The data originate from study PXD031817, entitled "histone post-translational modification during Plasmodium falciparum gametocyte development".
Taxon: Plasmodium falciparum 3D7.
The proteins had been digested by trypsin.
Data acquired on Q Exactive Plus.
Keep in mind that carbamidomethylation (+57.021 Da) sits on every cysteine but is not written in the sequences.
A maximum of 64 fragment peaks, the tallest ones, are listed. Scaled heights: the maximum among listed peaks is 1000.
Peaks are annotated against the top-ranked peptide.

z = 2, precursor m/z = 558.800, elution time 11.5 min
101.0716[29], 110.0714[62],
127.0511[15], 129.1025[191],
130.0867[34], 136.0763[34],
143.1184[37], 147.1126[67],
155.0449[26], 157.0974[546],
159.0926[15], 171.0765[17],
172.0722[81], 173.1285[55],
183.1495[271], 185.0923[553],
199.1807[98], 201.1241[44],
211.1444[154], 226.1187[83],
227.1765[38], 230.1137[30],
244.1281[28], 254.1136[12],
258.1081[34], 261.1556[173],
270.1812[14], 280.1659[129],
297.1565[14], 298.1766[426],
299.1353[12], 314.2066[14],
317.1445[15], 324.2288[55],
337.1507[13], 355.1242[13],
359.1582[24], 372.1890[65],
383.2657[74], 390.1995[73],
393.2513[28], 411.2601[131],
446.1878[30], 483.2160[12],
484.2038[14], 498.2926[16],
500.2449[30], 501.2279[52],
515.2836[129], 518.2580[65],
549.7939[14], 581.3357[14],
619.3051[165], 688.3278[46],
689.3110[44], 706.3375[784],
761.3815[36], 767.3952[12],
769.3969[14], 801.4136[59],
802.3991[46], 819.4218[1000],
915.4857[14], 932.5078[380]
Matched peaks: 147.1126 y1, 261.1556 y2, 390.1995 y3, 518.2580 y4, 619.3051 y5, 706.3375 y6, 819.4218 y7, 932.5078 y8, 515.2836 y9^2, 185.0923 b2, 298.1766 b3, 411.2601 b4, 498.2926 b5, 129.1025 y1-H2O, 130.0867 y1-NH3, 244.1281 y2-NH3, 372.1890 y3-H2O, 500.2449 y4-H2O, 501.2279 y4-NH3, 688.3278 y6-H2O, 689.3110 y6-NH3, 801.4136 y7-H2O, 802.3991 y7-NH3, 915.4857 y8-NH3, 280.1659 b3-H2O, 393.2513 b4-H2O, 581.3357 b6-H2O, 157.0974 a2, 270.1812 a3, 383.2657 a4, 549.7939 precursor-H2O^2, 173.1285 internal LS-CO, 183.1495 internal PI-CO, 199.1807 internal IL-CO, 201.1241 internal LS, 211.1444 internal PI, 227.1765 internal IL, 230.1137 internal TQ, 258.1081 internal QE, 299.1353 internal STQ-H2O, 314.2066 internal ILS, 317.1445 internal STQ, 324.2288 internal PIL, 359.1582 internal TQE, 446.1878 internal STQE, 101.0716 immonium Q
Top candidate: SPILSTQENK (0.99)
Molecular formula: C47H81N13O18
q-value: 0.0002
Observed mass: 1115.585 Da